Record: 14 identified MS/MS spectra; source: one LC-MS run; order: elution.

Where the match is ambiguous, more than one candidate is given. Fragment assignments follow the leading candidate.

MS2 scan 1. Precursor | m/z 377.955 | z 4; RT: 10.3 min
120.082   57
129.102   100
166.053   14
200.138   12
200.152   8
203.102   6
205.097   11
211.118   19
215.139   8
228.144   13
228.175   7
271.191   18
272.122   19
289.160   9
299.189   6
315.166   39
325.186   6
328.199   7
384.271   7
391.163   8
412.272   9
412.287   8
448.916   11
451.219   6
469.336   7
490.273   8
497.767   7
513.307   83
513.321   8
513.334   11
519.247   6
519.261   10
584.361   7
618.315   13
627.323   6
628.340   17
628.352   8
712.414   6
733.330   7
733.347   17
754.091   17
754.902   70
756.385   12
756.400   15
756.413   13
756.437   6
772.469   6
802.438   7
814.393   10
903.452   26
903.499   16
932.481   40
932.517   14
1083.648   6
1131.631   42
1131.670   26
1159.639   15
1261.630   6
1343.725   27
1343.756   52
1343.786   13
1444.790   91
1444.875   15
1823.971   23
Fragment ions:
166.053  y1+
289.160  y5++
200.138  b2+
315.166  b3+
932.481  b9+
1343.756  b13+
215.139  y2-CH4SO+
628.340  y6-CH4SO+
756.400  y8-CH4SO+
754.902  prec++
120.082  immonium F
Hits:
- AKDVKFGADARALM[Oxidation], probability 90%
Monoisotopic mass: 1507.7817 Da | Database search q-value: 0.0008 | Observed mass: 1507.791 Da

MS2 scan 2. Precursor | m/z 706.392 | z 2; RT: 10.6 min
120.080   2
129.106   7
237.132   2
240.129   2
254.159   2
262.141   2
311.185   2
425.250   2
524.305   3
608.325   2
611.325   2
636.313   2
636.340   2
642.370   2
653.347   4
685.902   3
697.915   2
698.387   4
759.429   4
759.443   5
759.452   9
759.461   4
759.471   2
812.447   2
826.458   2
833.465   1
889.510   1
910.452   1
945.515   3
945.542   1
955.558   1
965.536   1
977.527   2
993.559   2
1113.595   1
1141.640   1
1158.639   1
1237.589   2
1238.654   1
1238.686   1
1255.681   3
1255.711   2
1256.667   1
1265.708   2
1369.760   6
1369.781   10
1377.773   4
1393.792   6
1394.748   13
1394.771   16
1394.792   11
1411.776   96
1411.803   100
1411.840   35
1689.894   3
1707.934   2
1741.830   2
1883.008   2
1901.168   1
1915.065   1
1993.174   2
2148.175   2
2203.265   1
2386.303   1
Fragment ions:
759.452  y7+
945.515  y9+
1158.639  y11+
1255.681  y12+
254.159  b2+
311.185  b3+
524.305  b5+
653.347  b6+
1238.654  y12-NH3+
237.132  b2-NH3+
120.080  immonium F
Hits:
- RPGRGEPRFIAVG, probability 90%
Monoisotopic mass: 1410.7844 Da | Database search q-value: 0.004 | Observed mass: 1410.769 Da

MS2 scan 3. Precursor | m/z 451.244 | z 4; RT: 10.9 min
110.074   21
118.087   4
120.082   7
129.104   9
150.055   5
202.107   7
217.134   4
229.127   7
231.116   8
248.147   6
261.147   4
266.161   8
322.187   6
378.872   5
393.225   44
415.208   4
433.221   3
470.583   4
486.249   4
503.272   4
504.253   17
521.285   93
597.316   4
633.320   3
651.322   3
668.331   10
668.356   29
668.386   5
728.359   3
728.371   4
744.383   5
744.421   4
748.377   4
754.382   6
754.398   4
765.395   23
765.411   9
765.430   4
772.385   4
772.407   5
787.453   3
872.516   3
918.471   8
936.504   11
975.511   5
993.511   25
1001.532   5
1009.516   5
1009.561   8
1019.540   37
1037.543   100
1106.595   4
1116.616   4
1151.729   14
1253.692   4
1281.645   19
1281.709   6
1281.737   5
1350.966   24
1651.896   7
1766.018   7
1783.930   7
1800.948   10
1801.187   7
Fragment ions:
393.225  y3+
521.285  y4+
261.147  y4++
668.356  y5+
765.411  y6+
266.161  b2+
936.504  b9+
1037.543  b10+
378.872  b11+++
470.583  b13+++
229.127  y2-NH3+
503.272  y4-H2O+
504.253  y4-NH3+
651.322  y5-NH3+
748.377  y6-NH3+
248.147  b2-H2O+
1019.540  b10-H2O+
1009.561  a10+
110.074  immonium H
120.082  immonium F
Hits:
- HKGEIRGASTPFQFRA, probability 90%
Monoisotopic mass: 1800.9383 Da | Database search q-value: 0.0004 | Observed mass: 1800.947 Da

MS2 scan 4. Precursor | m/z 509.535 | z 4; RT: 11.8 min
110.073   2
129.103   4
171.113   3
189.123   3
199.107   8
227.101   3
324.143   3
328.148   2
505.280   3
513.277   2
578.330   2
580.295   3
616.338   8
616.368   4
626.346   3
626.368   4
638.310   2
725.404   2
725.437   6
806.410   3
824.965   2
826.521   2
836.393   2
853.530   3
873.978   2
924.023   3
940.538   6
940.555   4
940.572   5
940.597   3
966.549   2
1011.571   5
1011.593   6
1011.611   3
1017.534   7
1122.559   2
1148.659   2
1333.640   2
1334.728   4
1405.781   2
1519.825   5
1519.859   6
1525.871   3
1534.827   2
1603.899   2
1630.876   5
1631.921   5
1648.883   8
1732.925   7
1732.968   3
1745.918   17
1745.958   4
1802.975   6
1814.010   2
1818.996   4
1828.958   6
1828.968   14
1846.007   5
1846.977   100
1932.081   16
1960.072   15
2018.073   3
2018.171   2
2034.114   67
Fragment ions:
189.123  y2+
199.107  b2+
328.148  b3+
513.277  b5+
836.393  b7+
1122.559  b10+
1334.728  b12+
1603.899  b14+
1732.968  b15+
578.330  b15+++
1846.977  b16+
616.338  b16+++
1960.072  b17+
1818.996  y16-H2O+
1828.968  b16-H2O+
171.113  a2+
1932.081  a17+
505.280  prec-NH3++++
227.101  int PE
324.143  int WH
110.073  immonium H
Hits:
- TPEGKWHASKVLRIENIG, probability 99%
Monoisotopic mass: 2034.1011 Da | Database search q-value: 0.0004 | Observed mass: 2034.111 Da

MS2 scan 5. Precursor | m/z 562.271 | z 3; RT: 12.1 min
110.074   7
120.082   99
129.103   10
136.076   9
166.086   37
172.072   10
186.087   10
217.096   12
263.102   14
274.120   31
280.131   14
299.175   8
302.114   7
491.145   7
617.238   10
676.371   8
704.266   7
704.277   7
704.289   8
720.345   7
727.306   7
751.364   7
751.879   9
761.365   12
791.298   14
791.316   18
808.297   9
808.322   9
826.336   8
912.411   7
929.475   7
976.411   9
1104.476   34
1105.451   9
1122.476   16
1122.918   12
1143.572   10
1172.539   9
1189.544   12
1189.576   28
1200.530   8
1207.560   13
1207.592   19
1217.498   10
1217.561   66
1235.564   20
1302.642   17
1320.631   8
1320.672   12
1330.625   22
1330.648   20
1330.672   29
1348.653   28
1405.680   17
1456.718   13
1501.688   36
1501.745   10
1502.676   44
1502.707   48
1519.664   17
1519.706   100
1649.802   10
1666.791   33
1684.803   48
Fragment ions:
166.086  y1+
280.131  y2+
1122.476  b10+
1235.564  b11+
1348.653  b12+
1405.680  b13+
1519.706  b14+
263.102  y2-NH3+
617.238  b5-H2O+
704.266  b6-H2O+
791.298  b7-H2O+
976.411  b9-H2O+
1104.476  b10-H2O+
1105.451  b10-NH3+
1217.561  b11-H2O+
1330.648  b12-H2O+
1501.688  b14-H2O+
1502.676  b14-NH3+
751.364  b14-H2O++
1684.803  prec+
172.072  int GN
186.087  int GQ
120.082  immonium F
Hits:
- ESM[Oxidation]DRSSKGQIIGNF, probability 90%
Monoisotopic mass: 1683.7886 Da | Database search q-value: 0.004 | Observed mass: 1683.791 Da

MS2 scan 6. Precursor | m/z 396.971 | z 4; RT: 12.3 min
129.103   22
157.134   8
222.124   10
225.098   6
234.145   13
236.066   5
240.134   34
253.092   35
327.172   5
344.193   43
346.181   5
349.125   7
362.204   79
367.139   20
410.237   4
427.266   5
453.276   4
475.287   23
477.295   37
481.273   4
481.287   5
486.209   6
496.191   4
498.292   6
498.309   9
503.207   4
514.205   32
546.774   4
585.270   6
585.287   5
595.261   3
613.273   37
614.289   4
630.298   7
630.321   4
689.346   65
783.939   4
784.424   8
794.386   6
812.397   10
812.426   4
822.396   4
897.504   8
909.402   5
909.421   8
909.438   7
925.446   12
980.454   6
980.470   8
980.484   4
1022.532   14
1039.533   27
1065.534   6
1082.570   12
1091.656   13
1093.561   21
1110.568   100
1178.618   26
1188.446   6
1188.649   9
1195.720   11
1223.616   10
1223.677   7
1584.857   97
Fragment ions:
234.145  y2+
362.204  y3+
475.287  y4+
253.092  b2+
367.139  b3+
514.205  b4+
613.273  b5+
812.397  b7+
1039.533  b9+
1110.568  b10+
344.193  y3-H2O+
349.125  b3-H2O+
496.191  b4-H2O+
595.261  b5-H2O+
794.386  b7-H2O+
225.098  a2+
486.209  a4+
1082.570  a10+
1584.857  prec+
427.266  int KAIN
Hits:
- DHNFVKAINAIQKS, probability 90%
Monoisotopic mass: 1583.8420 Da | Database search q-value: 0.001 | Observed mass: 1583.855 Da

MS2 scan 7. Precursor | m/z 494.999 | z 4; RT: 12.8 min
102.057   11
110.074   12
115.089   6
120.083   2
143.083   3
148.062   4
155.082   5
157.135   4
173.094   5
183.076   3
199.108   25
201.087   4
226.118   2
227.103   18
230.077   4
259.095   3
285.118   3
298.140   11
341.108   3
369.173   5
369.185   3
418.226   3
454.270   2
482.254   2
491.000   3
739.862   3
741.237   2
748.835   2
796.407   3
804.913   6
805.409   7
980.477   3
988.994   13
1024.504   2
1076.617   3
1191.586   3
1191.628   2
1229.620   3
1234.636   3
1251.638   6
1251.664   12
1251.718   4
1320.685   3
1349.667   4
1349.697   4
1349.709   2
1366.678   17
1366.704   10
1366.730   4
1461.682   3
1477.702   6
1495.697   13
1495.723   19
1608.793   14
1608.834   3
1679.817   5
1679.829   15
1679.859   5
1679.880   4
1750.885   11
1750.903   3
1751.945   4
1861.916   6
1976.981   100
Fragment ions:
148.062  y1+
285.118  y2+
1251.664  y10+
1366.678  y11+
1495.723  y12+
1608.793  y13+
804.913  y13++
1679.859  y14+
1750.885  y15+
227.103  b2+
298.140  b3+
369.173  b4+
482.254  b5+
1024.504  b10+
1234.636  y10-NH3+
1349.667  y11-NH3+
1477.702  y12-H2O+
739.862  y12-NH3++
796.407  y13-NH3++
1861.916  y16-H2O+
199.108  a2+
454.270  a5+
988.994  prec++
1976.981  prec+
143.083  int AA
173.094  int EA-CO
183.076  int EA-H2O
201.087  int EA
230.077  int DN
110.074  immonium H
805.409  y13++ isotope
Hits:
- PEAALEDNLARIRENHE, probability 99%
Monoisotopic mass: 1975.9712 Da | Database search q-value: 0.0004 | Observed mass: 1975.967 Da

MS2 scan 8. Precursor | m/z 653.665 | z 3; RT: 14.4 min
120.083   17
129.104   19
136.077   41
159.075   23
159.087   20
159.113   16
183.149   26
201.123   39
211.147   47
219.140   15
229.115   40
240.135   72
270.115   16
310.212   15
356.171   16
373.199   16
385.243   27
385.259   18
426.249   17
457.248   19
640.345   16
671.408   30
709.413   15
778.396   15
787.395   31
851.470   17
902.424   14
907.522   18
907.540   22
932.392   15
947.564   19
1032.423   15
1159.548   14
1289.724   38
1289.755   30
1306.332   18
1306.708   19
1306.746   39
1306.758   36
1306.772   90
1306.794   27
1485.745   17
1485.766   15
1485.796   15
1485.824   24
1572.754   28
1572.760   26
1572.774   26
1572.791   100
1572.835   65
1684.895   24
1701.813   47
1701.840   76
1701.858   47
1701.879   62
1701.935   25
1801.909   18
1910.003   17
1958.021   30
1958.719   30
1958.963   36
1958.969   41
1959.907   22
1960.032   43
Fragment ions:
385.243  y4+
671.408  y7+
907.540  y9+
1485.766  y15+
1572.791  y16+
1701.840  y17+
159.075  b2+
778.396  y16-NH3++
240.135  b3-H2O+
1958.969  prec+
310.212  int PIV
356.171  int AFH
120.083  immonium F
Hits:
- ASVESSSGEAFHVGKTPIVG, probability 90%
Monoisotopic mass: 1957.9745 Da | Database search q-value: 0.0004 | Observed mass: 1957.973 Da

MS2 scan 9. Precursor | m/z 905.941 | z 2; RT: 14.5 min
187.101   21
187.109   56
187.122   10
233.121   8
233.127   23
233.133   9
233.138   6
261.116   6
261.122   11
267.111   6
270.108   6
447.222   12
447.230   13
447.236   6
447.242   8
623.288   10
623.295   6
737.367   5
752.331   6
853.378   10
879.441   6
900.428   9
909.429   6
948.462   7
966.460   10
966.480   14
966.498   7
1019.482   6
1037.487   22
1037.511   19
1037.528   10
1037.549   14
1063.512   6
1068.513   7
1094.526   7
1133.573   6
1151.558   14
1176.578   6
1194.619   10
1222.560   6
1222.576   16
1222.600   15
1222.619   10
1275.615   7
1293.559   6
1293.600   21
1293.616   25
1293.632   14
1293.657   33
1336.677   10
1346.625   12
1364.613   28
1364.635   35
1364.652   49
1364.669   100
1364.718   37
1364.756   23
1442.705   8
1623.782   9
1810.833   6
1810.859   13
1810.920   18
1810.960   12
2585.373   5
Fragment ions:
187.109  y2+
447.222  y4+
623.295  b6+
752.331  b7+
853.378  b8+
966.460  b9+
1037.511  b10+
1094.526  b11+
1151.558  b12+
1222.576  b13+
1293.616  b14+
1364.652  b15+
948.462  b9-H2O+
1019.482  b10-H2O+
1275.615  b14-H2O+
1346.625  b15-H2O+
1810.859  prec+
Hits:
- GPPAYHETLAGGAAAPYPA, probability 99%
Monoisotopic mass: 1809.8686 Da | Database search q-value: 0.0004 | Observed mass: 1809.867 Da

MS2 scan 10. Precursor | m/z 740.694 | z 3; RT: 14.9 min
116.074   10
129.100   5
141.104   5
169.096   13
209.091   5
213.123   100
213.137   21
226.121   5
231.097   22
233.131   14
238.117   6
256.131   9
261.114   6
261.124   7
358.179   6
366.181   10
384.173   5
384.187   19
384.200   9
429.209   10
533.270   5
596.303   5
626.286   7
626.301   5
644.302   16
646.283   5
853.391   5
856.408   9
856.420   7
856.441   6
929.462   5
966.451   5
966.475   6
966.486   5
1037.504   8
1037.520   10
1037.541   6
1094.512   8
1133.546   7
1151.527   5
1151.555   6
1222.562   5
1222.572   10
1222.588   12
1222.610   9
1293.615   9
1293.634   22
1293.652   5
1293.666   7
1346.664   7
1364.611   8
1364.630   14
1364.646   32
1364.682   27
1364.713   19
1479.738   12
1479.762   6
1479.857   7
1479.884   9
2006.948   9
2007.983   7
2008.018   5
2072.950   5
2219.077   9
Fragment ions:
213.123  y2+
596.303  y6+
856.420  y8+
853.391  b8+
966.475  b9+
1037.504  b10+
1094.512  b11+
1151.555  b12+
1222.588  b13+
1293.615  b14+
1364.646  b15+
2007.983  b21+
1133.546  b12-H2O+
1346.664  b15-H2O+
238.117  int PAS-H2O
256.131  int PAS
358.179  int PYP
384.187  int PASQ
644.302  int PYPASQ
Hits:
- GPPAYHETLAGGAAAPYPASQPP, probability 90%
Monoisotopic mass: 2219.0647 Da | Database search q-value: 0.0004 | Observed mass: 2219.060 Da

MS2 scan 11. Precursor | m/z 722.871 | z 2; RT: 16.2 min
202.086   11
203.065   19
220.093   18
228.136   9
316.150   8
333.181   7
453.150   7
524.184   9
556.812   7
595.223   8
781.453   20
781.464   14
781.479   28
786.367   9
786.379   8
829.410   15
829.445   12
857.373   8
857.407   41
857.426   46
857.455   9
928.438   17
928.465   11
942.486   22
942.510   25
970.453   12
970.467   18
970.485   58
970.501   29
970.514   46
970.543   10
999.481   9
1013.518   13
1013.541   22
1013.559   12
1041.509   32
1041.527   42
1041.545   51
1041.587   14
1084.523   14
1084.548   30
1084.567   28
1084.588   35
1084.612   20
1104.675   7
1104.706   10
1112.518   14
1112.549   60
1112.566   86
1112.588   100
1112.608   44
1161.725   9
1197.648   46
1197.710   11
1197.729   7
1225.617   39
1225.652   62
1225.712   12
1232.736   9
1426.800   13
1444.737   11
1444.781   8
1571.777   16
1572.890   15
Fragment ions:
220.093  y2+
333.181  y3+
786.379  b8+
857.407  b9+
970.501  b10+
1041.527  b11+
1112.566  b12+
1225.652  b13+
202.086  y2-H2O+
203.065  y2-NH3+
316.150  y3-NH3+
1013.541  a11+
1084.567  a12+
1444.737  prec+
228.136  int LGG
Hits:
- ASEDRLGGAIAAINS, probability 90%
Monoisotopic mass: 1443.7318 Da | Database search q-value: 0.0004 | Observed mass: 1443.727 Da

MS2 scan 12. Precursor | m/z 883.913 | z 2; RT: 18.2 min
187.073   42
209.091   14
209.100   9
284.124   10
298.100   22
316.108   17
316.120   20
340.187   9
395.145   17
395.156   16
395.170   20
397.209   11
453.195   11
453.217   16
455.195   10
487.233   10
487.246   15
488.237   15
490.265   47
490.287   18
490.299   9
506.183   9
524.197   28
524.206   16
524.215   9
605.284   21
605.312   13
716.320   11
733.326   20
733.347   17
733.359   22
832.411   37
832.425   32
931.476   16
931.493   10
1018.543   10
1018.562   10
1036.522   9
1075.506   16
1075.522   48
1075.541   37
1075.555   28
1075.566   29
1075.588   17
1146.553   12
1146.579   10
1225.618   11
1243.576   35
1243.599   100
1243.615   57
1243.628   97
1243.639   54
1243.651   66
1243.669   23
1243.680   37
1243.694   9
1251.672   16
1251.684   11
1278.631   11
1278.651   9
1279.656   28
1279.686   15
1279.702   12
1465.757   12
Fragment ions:
490.265  y4+
605.284  y5+
733.347  y6+
832.411  y7+
931.476  y8+
1075.541  y10+
1146.579  y11+
1243.628  y12+
209.091  b2+
395.156  b4+
524.197  b5+
716.320  y6-NH3+
1225.618  y12-H2O+
506.183  b5-H2O+
284.124  int PGE
Hits:
- [Gln->pyro-Glu]-QPGEEPAGSVVQDSRLD, probability 99%
Monoisotopic mass: 1765.8119 Da | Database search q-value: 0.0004 | Observed mass: 1765.811 Da

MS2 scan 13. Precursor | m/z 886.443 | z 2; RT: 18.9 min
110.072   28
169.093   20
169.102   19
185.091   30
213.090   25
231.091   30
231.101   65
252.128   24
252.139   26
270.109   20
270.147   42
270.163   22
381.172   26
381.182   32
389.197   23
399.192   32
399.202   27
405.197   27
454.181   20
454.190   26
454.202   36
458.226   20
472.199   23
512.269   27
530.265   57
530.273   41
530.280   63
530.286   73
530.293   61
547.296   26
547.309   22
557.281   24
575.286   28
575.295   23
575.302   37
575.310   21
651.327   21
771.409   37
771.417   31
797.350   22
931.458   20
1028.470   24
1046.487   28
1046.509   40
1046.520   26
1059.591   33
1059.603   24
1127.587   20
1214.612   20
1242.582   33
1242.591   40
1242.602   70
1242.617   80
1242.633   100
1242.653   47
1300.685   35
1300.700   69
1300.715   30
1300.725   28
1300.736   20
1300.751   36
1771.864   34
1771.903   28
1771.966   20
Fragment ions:
530.280  y5+
1300.685  y13+
213.090  b2+
270.109  b3+
472.199  b5+
1046.487  b11+
1242.617  b13+
512.269  y5-H2O+
771.409  y16-H2O++
454.190  b5-H2O+
1028.470  b11-H2O+
185.091  a2+
1214.612  a13+
575.295  int PPGHSV
110.072  immonium H
Hits:
- DPGTTPPGHSVPVPATEL, probability 90%
Monoisotopic mass: 1770.8788 Da | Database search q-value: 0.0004 | Observed mass: 1770.871 Da

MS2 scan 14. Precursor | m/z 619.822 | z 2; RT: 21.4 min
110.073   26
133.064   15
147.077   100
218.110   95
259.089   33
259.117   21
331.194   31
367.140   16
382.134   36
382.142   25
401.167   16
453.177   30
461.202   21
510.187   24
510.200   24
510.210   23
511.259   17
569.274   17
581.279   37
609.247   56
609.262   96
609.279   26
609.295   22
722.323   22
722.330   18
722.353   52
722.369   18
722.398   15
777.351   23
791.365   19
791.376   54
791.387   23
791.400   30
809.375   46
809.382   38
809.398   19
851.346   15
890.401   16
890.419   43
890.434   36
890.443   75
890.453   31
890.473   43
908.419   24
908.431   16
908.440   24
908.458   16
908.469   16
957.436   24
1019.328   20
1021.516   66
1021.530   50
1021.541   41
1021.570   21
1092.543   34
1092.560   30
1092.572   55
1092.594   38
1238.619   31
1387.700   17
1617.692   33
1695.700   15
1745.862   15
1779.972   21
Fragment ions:
147.077  y1+
218.110  y2+
331.194  y3+
382.134  b3+
453.177  b4+
510.200  b5+
609.262  b6+
722.353  b7+
809.382  b8+
908.440  b9+
1021.530  b10+
1092.572  b11+
791.365  b8-H2O+
890.434  b9-H2O+
110.073  immonium H
Hits:
- DEHAGVISVLAQ, probability 99%
Monoisotopic mass: 1237.6303 Da | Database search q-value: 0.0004 | Observed mass: 1237.629 Da

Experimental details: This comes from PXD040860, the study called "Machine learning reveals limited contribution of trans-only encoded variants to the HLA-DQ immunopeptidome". The sample was prepared from Homo sapiens. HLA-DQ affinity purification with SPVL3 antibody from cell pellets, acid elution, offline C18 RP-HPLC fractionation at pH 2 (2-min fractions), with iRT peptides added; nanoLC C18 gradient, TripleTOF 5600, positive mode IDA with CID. Experimental condition: run type: fraction series; strain: IHW09090; material: HLA-homozygous B lymphoblastoid cells; medium: RPMI with 15% fetal bovine serum and sodium pyruvate; extract: HLA-DQ-bound peptides (SPVL3 antibody affinity eluate); fraction: RP-HPLC fraction 20. Undigested sample; no protease applied. Acquired on TripleTOF 5600.